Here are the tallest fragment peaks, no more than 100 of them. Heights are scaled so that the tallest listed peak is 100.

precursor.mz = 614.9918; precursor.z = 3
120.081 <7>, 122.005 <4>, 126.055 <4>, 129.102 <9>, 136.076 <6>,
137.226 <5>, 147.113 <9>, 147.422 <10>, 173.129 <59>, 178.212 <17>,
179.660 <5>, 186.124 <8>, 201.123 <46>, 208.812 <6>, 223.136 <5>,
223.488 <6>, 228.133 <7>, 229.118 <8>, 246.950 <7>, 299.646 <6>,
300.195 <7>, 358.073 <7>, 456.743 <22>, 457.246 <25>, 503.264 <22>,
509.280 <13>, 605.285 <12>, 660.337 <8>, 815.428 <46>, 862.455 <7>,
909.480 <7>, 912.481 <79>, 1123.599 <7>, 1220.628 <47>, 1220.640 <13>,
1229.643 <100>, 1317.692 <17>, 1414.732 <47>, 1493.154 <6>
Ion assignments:
- 147.113: y1
- 605.285: y5
- 815.428: y7
- 912.481: y8
- 456.743: y8^2+
- 1220.628: y11
- 1317.692: y12
- 1414.732: y13
- 201.123: b2
- 300.195: b3
- 129.102: y1-H2O
- 173.129: a2
- 229.118: internal-VE
- 503.264: internal-PPPPN
- 457.246: y8^2+ M+1
Best match: SIVEPPPPNPPLSQENK (99%)
Modified residues: none; Calculated monoisotopic mass: 1841.9523 Da; Bonds covered: 9 of 16; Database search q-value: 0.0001; Protein: Histone-lysine N-methyltransferase 2C-like (LOC113500809, A0A7E5W9Z4); Measured neutral mass: 1841.954 Da; Order not shown by the fragments: S1-I2, P7-N9, P11-L12, S13-N16

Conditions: Species listed for the study: Spodoptera frugiperda and Trichoplusia ni. Conditions of this sample: strain: High Five; material: cells; extract: tryptic peptides, high pH reversed-phase prefractionated; method: MaxQuant Andromeda peak list, HCD FTMS. enzyme=trypsin. The software merged each recognised isotope cluster into one peak at charge 1.